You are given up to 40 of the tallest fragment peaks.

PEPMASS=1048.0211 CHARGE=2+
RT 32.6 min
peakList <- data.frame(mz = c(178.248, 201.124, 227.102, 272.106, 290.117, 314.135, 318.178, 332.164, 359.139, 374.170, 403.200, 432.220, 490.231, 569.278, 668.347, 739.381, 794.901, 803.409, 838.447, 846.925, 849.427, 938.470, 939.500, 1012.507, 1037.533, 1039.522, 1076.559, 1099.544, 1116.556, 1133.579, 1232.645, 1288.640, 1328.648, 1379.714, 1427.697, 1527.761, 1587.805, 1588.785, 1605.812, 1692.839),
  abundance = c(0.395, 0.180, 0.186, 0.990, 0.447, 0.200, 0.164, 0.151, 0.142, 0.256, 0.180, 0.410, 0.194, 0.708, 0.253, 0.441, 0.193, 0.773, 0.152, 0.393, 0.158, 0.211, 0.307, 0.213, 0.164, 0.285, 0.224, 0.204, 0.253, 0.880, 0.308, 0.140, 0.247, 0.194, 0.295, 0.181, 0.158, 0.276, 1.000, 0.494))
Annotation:
318.178  y3 +GNK
432.220  y4 +N
569.278  y5 +H
668.347  y6 +V
739.381  y7 +A
838.447  y8 +V
939.500  y9 +T
1076.559  y10 +H
1133.579  y11 +G
1232.645  y12 +V
1379.714  y13 +F
1605.812  y15 +PE
803.409  y15++
1692.839  y16 +S
846.925  y16++
1012.507  y19++ +SMI
290.117  b3 +ASM
403.200  b4 +I
490.231  b5 +S
1427.697  b14
1116.556  y11-NH3
1587.805  y15-H2O
1588.785  y15-NH3
794.901  y15-NH3++
272.106  b3-H2O
201.124  int. IS
227.102  int. PE
314.135  int. SPE
332.164  int. SMI
374.170  int. PEF
Candidates, best first: {"ASMISPEFVGHTVAVHNGNK": "99%"}
Mods: none
Molecular formula: C91H143N27O28S
Theoretical neutral mass: 2094.0317 Da
Mass error: -1.9 ppm
Matched intensity: 84%
Backbone bonds with an ion: 15 of 19
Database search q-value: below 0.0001
Source protein: Small ribosomal subunit protein uS19 (rpsS, A0A0S3UJC7)
Location: 37-56
Measured neutral mass: 2094.028 Da

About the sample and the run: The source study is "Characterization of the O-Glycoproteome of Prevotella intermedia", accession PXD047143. The analysed material came from Prevotella intermedia ATCC 25611 = DSM 20706. Experimental condition: strain: ATCC 25611. The proteins had been digested by trypsin. The instrument in this experiment was Orbitrap Fusion Lumos.